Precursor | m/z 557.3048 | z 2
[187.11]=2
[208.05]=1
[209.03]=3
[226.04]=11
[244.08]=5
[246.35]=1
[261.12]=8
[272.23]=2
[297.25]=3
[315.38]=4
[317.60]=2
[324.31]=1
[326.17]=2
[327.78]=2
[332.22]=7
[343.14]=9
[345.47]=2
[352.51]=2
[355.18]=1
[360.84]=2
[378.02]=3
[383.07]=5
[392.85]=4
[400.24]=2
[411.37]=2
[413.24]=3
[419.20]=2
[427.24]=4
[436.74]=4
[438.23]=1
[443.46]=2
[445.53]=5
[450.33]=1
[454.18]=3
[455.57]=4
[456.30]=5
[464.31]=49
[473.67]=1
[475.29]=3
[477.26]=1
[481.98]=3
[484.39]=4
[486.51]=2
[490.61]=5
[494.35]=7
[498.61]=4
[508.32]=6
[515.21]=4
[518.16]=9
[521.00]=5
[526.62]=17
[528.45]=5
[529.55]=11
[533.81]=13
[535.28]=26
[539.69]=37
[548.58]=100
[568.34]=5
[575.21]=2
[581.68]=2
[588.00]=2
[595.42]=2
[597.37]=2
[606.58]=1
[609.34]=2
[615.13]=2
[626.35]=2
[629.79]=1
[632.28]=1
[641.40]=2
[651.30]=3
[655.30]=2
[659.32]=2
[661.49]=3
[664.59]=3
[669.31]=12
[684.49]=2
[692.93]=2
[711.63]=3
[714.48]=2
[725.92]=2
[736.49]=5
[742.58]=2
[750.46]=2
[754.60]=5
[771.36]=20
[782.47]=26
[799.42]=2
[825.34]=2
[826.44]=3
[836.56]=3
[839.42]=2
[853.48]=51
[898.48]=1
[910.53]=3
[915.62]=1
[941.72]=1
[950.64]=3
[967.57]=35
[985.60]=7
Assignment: ADRPQTLANK (firm, 99%)
Chemical formula: C46H80N16O16
Theoretical neutral mass: 1112.5938 Da
Precursor error: +1.1 ppm
Intensity explained: 49%
Cleavages seen: 7 of 9
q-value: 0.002
Ion assignments:
y2 261.12
y3 332.22
y7 771.36
y8^2 464.31
b3 343.14
b5 568.34
b6 669.31
b7 782.47
b8 853.48
b9 967.57
y8-NH3 910.53
b6-H2O 651.30
b8-NH3 836.56
precursor-H2O^2 548.58

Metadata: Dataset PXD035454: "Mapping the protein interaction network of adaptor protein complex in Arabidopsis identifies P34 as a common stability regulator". Taxonomy: Arabidopsis thaliana. The sample: material: cell suspension culture. Digestion protease: trypsin. Fragment m/z values are accurate only to about 0.5.